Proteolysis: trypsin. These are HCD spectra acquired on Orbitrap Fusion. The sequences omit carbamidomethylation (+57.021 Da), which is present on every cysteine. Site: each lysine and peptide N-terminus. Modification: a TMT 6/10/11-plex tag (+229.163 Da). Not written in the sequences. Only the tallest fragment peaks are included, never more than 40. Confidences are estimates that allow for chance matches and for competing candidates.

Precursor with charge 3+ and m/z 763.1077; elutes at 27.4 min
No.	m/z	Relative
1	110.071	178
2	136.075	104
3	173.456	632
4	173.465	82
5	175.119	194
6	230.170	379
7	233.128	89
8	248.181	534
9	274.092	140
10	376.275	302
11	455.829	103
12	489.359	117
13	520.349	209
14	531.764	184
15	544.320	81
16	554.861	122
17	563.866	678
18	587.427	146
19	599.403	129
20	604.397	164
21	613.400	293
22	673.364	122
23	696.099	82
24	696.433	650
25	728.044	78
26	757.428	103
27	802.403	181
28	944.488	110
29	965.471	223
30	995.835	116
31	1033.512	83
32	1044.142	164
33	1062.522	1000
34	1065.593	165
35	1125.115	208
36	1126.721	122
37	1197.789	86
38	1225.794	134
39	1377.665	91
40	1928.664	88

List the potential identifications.
KPLLESVPYEEALANR
Estimated confidence: 0.99

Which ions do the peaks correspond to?
mz,ion
136.075,imm. Y
175.119,y1
230.170,intact tag
455.829,b4++
520.349,b5++
531.764,y9++
544.320,y5
554.861,b6-H2O++
563.866,b6++
587.427,b1
604.397,b7-H2O++
613.400,b7++
673.364,y6
757.428,prec-NH3+++
802.403,y7
965.471,y8
1062.522,y9
1126.721,b6
1225.794,b7
1377.665,y12

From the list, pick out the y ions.
y1, y5, y6, y7, y8, y9 and y12.

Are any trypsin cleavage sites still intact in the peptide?
Missed cleavages: none.

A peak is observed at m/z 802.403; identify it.
The ion observed at m/z 802.403 is y7. It represents the last 7 residues (EEALANR), charge 1+.

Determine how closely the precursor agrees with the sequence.
That is an error of +1.0 ppm, since the calculated m/z is 763.1069.